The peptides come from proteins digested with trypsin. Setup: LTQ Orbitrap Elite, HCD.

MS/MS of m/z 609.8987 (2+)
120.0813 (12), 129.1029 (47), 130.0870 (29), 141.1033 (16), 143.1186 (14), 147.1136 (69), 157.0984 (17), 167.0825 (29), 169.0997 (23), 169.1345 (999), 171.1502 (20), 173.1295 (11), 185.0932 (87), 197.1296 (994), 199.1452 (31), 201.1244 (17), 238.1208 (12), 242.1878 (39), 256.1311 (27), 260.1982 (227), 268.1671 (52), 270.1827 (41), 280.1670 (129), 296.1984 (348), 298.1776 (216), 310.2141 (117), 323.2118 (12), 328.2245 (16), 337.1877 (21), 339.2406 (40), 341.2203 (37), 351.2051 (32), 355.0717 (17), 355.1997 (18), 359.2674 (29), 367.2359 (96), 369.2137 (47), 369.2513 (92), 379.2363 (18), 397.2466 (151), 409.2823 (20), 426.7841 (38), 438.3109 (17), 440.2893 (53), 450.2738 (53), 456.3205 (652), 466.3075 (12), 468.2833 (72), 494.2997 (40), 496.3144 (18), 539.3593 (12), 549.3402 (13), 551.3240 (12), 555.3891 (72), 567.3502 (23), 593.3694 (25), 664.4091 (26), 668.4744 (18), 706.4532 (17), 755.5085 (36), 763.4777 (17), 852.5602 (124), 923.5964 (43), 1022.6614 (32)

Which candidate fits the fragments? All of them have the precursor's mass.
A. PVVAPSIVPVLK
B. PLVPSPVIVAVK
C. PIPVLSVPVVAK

Answer: A
b and y ions matched: 17 for A, 3 for B and 2 for C.

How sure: 99%
Ions assigned:
y1-18: 129.1029
y1-17: 130.0870
int AP-28: 141.1033
y1: 147.1136
int PS-28: 157.0984
int PS-18: 167.0825
int AP: 169.0997
a2: 169.1345
int VV-28: 171.1502
int SI-28: 173.1295
int PS: 185.0932
b2: 197.1296
int VV: 199.1452
int SI: 201.1244
int APS-18: 238.1208
y2-18: 242.1878
int APS: 256.1311
y2: 260.1982
int VAP: 268.1671
int VVA: 270.1827
int PSI-18: 280.1670
b3: 296.1984
int PSI: 298.1776
int IVP: 310.2141
a4: 339.2406
int VAPS: 355.1997
y3: 359.2674
b4: 367.2359
int APSI: 369.2137
y7-18(2+): 369.2513
int PSIV: 397.2466
int IVPV: 409.2823
y8(2+): 426.7841
y4-18: 438.3109
y4: 456.3205
int PSIVP: 494.2997
b6: 551.3240
y5: 555.3891
int PSIVPV: 593.3694
b7: 664.4091
y6: 668.4744
y7: 755.5085
b8: 763.4777
y8: 852.5602
y9: 923.5964
y10: 1022.6614